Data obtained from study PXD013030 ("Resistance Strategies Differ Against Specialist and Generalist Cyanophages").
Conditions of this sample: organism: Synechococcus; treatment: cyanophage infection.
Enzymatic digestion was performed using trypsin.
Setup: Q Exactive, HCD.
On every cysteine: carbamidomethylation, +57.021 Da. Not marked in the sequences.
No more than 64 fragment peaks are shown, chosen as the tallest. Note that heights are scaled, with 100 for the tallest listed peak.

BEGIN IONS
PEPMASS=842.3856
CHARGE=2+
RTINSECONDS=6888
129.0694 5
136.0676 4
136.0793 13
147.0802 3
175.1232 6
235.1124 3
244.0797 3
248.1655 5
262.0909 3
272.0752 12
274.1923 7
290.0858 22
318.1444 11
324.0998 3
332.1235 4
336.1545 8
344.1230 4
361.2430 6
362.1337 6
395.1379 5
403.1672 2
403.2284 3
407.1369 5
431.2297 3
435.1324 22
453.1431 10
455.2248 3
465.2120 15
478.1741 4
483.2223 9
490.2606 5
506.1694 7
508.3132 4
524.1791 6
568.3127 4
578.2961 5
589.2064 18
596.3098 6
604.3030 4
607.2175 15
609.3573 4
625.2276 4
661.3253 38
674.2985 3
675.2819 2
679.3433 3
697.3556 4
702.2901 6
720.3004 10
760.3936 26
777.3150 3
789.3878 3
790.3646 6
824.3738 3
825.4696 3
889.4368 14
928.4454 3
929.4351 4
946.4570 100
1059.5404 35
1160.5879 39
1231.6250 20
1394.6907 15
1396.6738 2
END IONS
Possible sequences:
* ECYATLGEVGNSEVR - 99%
Chemical formula: C69H110N20O27S
Mass error: -0.2 ppm
Explained intensity: 64%
Backbone bonds with an ion: 11 of 14
Order not fixed by the main ion series: E1-C2, E13-R15
Ion assignments:
- YAT-H2O internal, 318.1444
- CY internal, 324.0998
- YAT internal, 336.1545
- CYA internal, 395.1379
- y3+, 403.2284
- b3-H2O+, 435.1324
- b3+, 453.1431
- y4+, 490.2606
- b4-H2O+, 506.1694
- b4+, 524.1791
- y5+, 604.3030
- b5-H2O+, 607.2175
- b5+, 625.2276
- y6+, 661.3253
- b6-H2O+, 720.3004
- y7+, 760.3936
- b7-H2O+, 777.3150
- y8+, 889.4368
- y9-H2O+, 928.4454
- y9-NH3+, 929.4351
- y9+, 946.4570
- y10+, 1059.5404
- y11+, 1160.5879
- y12+, 1231.6250
- y13+, 1394.6907